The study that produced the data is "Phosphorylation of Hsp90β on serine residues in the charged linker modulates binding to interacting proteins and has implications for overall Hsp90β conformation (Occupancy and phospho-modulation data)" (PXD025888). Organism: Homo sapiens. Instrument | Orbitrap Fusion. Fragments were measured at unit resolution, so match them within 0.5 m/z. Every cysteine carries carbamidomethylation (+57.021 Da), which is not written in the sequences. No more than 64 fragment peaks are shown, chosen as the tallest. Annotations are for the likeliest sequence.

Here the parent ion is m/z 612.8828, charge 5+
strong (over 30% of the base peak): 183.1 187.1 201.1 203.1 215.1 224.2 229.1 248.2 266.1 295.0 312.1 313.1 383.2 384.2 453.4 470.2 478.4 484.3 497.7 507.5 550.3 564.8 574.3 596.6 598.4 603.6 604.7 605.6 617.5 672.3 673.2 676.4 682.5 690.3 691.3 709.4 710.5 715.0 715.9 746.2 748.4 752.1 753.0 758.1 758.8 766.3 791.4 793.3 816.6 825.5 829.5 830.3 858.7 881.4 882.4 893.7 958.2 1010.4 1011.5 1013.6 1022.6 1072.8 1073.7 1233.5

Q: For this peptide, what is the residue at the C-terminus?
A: It is lysine (K).

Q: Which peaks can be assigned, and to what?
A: y4 550.3, y6 766.3, y7 881.4, y8 1010.4, y10 1233.5, y14(2+) 825.5, y15(2+) 893.7, y17(2+) 1022.6, y22(3+) 858.7, b7 690.3, y16(2+) or b18(2+) 958.2, b7 isotope 691.3, y7 isotope 882.4, y8 isotope 1011.5

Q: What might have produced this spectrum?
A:
1) QSNASSDVEVEEK[Label:13C(6)15N(2)]ETSVSK[Label:13C(6)15N(2)]EDTDHEEK[Label:13C(6)15N(2)] - 99%

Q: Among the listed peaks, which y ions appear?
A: y4, y6, y7, y8, y10, y14, y15, y17 and y22.